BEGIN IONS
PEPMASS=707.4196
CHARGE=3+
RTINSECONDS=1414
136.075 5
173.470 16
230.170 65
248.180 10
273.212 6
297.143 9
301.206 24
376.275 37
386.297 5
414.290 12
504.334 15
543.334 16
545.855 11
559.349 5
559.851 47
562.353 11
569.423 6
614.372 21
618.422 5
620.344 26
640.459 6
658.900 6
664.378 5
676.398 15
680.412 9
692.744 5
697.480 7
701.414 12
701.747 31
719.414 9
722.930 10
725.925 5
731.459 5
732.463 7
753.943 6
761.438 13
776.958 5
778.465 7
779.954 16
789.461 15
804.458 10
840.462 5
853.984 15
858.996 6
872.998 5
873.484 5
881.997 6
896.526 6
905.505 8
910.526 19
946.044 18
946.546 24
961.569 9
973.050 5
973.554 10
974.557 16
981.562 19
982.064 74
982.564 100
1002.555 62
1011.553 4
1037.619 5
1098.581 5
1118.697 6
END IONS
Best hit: [TMT6plex]-AIEAFK[TMT6plex]PTQNWK[TMT6plex] 0.99
Precursor error: -1.4 ppm | From protein: Small ribosomal subunit protein mS29 (CTHT_0057250, G0SCH5) | Protein's organism: Chaetomium thermophilum | Order taken from the database: none
Ions assigned:
230.170,whole tag
273.212,a1
301.206,b1
376.275,y1
386.297,a2
414.290,b2
543.334,b3
559.851,b6++
562.353,y2
614.372,b4
658.900,b8++
676.398,y3
680.412,y7++
701.414,prec-H2O+++
701.747,prec-NH3+++
722.930,b9++
753.943,y8++
761.438,b5
779.954,b10++
789.461,y9++
804.458,y4
853.984,y10++
872.998,b11++
905.505,y5
910.526,y11++
1002.555,y6
1118.697,b6

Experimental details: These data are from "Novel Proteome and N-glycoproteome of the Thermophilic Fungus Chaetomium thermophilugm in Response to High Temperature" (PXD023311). The biological source of the sample is Thermochaetoides thermophila. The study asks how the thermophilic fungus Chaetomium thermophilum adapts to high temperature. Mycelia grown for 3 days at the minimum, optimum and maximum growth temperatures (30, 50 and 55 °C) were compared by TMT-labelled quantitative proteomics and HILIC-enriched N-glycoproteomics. Experimental condition: strain: CGMCC 3.17990; material: mycelium; medium: CCM medium; time: 3 days growth; temperature: 30, 50 and 55 °C mixed in one TMT set; fraction: 5. Enzyme used for proteolysis: trypsin. Mass spectrometer Q Exactive Plus, fragmentation HCD.